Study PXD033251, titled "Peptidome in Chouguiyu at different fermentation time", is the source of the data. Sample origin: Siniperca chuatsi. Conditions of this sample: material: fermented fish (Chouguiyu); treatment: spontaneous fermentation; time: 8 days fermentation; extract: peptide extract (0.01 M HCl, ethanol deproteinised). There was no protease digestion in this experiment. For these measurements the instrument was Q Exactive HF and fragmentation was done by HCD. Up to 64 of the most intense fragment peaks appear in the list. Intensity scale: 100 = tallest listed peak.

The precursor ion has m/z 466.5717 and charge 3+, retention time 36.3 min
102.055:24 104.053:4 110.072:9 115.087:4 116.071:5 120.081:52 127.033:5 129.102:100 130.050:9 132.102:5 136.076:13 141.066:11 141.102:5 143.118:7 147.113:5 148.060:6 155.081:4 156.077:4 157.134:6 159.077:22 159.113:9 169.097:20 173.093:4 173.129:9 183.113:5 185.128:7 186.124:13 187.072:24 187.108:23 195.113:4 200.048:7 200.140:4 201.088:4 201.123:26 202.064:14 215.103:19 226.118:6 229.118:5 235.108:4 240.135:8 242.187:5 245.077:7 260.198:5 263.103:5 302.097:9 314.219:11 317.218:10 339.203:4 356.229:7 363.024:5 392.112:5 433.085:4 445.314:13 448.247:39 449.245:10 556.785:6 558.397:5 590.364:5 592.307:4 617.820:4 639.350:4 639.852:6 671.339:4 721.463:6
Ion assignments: imm E at 102.055 | a2+ at 187.108 | b2+ at 215.103 | y4+ at 445.314 | imm Y at 136.076 | y3+ at 317.218 | y3++ at 159.113 | y9++ at 556.785 | y6+ at 721.463 | y5+ at 558.397 | y1+ at 132.102 | y2+ at 260.198 | y2-H2O+ at 242.187 | y10++ at 592.307 | imm M at 104.053
Best candidate: VDADEM(ox)YLKGKL (firm)
PTMs: oxidation on M6
Mass error: +1.8 ppm
Bond coverage: 8 of 11
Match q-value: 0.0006
Measured neutral mass: 1396.693 Da